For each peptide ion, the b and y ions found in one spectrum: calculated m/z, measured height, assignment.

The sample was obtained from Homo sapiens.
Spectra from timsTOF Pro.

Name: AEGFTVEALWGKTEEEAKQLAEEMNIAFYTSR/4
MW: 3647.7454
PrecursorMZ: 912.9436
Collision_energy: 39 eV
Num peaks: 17
258.108 75 b(3)
526.262 34 y(4)
605.293 43 b(6)
673.330 96 y(5)
734.336 37 b(7)
744.367 100 y(6)
824.896 57 b(15)^2+
857.452 49 y(7)
900.951 36 y(15)^2+
971.495 69 y(8)
1053.013 23 b(19)^2+
1102.535 21 y(9)
1104.536 35 b(10)
1109.555 49 b(20)^2+
1145.073 54 b(21)^2+
1244.605 35 y(21)^2+
1396.658 30 b(25)^2+

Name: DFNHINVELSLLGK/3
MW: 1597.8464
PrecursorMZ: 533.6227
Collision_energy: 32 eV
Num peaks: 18
263.103 27 b(2)
317.218 20 y(3)
371.169 31 b(6)^2+
377.146 27 b(3)
420.704 37 b(7)^2+
430.302 45 y(4)
485.225 19 b(8)^2+
514.204 68 b(4)
517.334 20 y(5)
627.289 100 b(5)
630.419 77 y(6)
698.367 20 b(12)^2+
741.331 24 b(6)
742.417 9 y(13)^2+
759.461 15 y(7)
840.400 27 b(7)
858.529 19 y(8)
969.442 27 b(8)

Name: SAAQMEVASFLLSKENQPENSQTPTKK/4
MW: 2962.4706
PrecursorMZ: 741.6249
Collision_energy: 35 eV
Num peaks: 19
275.208 63 y(2)
358.172 100 b(4)
473.308 66 y(4)
489.213 70 b(5)
565.296 76 y(10)^2+
574.356 49 y(5)
618.255 66 b(6)
702.414 36 y(6)
717.324 62 b(7)
789.446 43 y(7)
858.432 27 y(15)^2+
903.489 43 y(8)
914.974 41 y(16)^2+
971.516 63 y(17)^2+
1022.461 31 b(10)
1045.050 7 y(18)^2+
1124.084 76 y(20)^2+
1129.585 45 y(10)
1500.729 61 y(13)

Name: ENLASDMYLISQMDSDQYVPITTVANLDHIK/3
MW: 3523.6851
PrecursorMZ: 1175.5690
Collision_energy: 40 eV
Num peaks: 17
357.177 13 b(3)
428.214 31 b(4)
515.246 44 b(5)
556.309 100 y(10)^2+
630.273 49 b(6)
661.377 54 y(12)^2+
710.912 56 y(13)^2+
761.313 13 b(7)
810.447 38 y(7)
1037.461 56 b(9)
1144.565 25 y(20)^2+
1150.545 36 b(10)
1188.081 69 y(21)^2+
1237.577 40 b(11)
1244.623 30 y(22)^2+
1301.165 29 y(23)^2+
1321.747 37 y(12)

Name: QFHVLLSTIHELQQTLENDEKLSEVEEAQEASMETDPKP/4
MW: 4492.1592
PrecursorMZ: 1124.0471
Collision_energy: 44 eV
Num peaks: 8
557.293 56 y(5)
709.893 80 b(12)^2+
817.376 58 y(7)
904.408 66 y(8)
1104.488 22 y(10)
1232.546 100 y(11)
1252.643 9 b(21)^2+
1303.583 27 y(12)